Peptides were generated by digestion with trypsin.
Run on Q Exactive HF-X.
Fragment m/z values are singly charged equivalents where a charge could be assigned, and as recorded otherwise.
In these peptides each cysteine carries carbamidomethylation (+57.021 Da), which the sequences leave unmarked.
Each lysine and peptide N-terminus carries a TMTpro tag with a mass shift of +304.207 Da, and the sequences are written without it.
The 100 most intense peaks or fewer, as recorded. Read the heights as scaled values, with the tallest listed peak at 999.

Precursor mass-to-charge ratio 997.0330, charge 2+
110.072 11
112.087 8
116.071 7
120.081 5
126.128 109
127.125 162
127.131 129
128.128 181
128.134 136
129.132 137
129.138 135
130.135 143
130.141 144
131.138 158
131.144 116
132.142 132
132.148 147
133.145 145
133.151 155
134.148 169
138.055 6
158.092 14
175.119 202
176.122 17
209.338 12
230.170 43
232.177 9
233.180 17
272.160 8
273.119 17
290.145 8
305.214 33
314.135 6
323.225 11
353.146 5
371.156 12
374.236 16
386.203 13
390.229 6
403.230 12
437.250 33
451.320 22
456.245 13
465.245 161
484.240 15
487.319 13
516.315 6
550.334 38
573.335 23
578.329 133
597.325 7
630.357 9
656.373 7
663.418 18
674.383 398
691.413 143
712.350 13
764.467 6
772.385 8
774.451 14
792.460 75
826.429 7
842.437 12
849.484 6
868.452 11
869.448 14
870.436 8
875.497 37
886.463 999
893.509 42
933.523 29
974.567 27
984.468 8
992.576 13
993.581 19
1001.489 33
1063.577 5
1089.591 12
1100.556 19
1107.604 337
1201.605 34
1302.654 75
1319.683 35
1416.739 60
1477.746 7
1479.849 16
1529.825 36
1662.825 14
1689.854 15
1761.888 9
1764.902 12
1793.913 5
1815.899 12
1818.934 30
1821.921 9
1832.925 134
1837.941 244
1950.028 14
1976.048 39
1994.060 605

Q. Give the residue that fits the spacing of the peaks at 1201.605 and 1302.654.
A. The residue matching the gap of 101.049 is threonine (T), residue mass 101.048.

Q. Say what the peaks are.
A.
175.119 → y1
290.145 → y2
403.230 → y3
516.315 → y4
573.335 → y5
674.383 → y6
886.463 → y8
1001.489 → y9
1100.556 → y10
1201.605 → y11
1302.654 → y12
465.245 → b1
578.329 → b2
691.413 → b3
792.460 → b4
893.509 → b5
992.576 → b6
1107.604 → b7
1319.683 → b9
1477.746 → b11
1818.934 → b14
158.092 → y1-17
273.119 → y2-17
386.203 → y3-17
656.373 → y6-18
772.385 → y7-17
868.452 → y8-18
984.468 → y9-17
774.451 → b4-18
875.497 → b5-18
974.567 → b6-18
1089.591 → b7-18
437.250 → a1
550.334 → a2
663.418 → a3
764.467 → a4
272.160 → internal-TGI
314.135 → internal-PDT
371.156 → internal-PDTG
484.240 → internal-PDTGI
597.325 → internal-PDTGII
112.087 → immonium R-17
305.214 → cleaved tag
126.128 → tag reporter
127.125 → tag reporter
127.131 → tag reporter
128.128 → tag reporter
128.134 → tag reporter
129.132 → tag reporter
129.138 → tag reporter
130.135 → tag reporter
130.141 → tag reporter
131.138 → tag reporter
131.144 → tag reporter
132.142 → tag reporter
132.148 → tag reporter
133.145 → tag reporter
133.151 → tag reporter
134.148 → tag reporter
176.122 → y1 isotope

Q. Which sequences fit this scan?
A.
* CILTTVDPDTGIIDR | firm, 99%